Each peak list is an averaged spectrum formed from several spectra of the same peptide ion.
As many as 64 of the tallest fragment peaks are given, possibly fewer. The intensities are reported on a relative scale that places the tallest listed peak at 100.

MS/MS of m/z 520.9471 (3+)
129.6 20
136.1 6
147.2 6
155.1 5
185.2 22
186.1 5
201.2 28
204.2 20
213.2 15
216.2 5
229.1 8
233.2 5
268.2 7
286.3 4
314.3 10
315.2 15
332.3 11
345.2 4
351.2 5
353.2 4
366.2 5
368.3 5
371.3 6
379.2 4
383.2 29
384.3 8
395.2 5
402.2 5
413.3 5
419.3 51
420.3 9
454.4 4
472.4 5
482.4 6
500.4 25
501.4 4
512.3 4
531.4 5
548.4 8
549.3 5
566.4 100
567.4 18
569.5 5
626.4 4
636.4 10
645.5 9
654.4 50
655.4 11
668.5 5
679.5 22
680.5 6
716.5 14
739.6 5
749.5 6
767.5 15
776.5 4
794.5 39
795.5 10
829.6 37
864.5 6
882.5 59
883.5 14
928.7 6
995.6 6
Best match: KIEEPGLDIFSQGK - confident
Mods: none
Theoretical neutral mass: 1559.8195 Da
Order not fixed by the main ion series: K1-E3, P5-G6
Peak identities:
147.2 → y1
204.2 → y2
332.3 → y3
419.3 → y4
566.4 → y5
679.5 → y6
794.5 → y7
454.4 → y8^2
531.4 → y10^2
371.3 → b3
500.4 → b4
654.4 → b6
767.5 → b7
882.5 → b8
995.6 → b9
314.3 → y3-18
315.2 → y3-17
402.2 → y4-17
548.4 → y5-18
776.5 → y7-18
353.2 → b3-18
482.4 → b4-18
636.4 → b6-18
749.5 → b7-18
864.5 → b8-18
569.5 → a5
626.4 → a6
420.3 → y4 iso1
501.4 → b4 iso1
567.4 → y5 iso1
655.4 → b6 iso1
680.5 → y6 iso1
795.5 → y7 iso1
883.5 → b8 iso1

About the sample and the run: The sample was sourced from Zea mays. Fragmentation was done with HCD. Fragment tolerance: 0.5 m/z.